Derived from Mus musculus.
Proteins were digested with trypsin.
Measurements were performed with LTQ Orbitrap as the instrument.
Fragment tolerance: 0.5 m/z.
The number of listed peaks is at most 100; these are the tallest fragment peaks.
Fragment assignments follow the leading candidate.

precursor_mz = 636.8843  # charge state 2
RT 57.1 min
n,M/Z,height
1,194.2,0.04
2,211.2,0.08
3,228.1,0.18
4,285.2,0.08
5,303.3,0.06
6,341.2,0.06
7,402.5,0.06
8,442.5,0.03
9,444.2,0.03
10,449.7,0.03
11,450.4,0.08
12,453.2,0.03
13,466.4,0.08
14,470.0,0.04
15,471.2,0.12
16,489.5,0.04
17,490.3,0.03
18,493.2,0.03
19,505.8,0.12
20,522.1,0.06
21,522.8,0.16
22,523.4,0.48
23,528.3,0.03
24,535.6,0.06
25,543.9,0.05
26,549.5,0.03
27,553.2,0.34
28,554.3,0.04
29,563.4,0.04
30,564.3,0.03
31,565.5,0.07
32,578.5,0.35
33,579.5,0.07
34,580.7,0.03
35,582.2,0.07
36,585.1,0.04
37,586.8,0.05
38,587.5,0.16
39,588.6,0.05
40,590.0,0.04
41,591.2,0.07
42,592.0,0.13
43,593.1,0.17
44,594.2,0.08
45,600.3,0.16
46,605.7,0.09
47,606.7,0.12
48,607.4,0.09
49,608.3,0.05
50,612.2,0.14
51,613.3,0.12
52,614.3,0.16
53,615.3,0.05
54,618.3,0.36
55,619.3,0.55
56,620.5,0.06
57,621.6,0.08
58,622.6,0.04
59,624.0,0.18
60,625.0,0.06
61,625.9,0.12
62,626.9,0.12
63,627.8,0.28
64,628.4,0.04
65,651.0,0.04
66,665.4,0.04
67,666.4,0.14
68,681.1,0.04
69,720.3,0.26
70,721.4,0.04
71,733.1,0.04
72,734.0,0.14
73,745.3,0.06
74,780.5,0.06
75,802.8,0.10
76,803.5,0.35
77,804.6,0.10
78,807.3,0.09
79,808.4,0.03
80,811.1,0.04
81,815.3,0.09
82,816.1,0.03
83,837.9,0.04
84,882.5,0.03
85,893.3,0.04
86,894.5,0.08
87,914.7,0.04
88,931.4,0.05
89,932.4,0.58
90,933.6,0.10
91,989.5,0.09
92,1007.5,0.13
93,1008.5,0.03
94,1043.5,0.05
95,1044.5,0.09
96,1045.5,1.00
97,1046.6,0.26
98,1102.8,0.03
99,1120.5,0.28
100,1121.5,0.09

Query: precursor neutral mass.
1271.754 Da. Working: subtract the proton mass 1.00728 from the m/z, then multiply by 2.

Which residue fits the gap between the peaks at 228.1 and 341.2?
With a residue mass of 113.1, leucine or isoleucine (L/I) matches the gap of 113.1.

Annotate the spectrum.
553.2 → y5
666.4 → y6 +I
803.5 → y7 +H
932.4 → y8 +E
1045.5 → y9 +I
523.4 → y9^2
587.5 → y10^2 +Q
228.1 → b2 +VQ
341.2 → b3 +I
720.3 → b6 +EHI
807.3 → b7 +S
894.5 → b8 +S
1007.5 → b9 +L
1120.5 → b10 +I
453.2 → b4-NH3
989.5 → b9-H2O
627.8 → p-H2O^2
554.3 → y5 13C
721.4 → b6 13C
804.6 → y7 13C
808.4 → b7 13C
933.6 → y8 13C
1008.5 → b9 13C
1046.6 → y9 13C
1121.5 → b10 13C

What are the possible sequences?
VQIEHISSLIK[+6.0201] [99%]

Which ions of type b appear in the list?
b2, b3, b6, b7, b8, b9 and b10.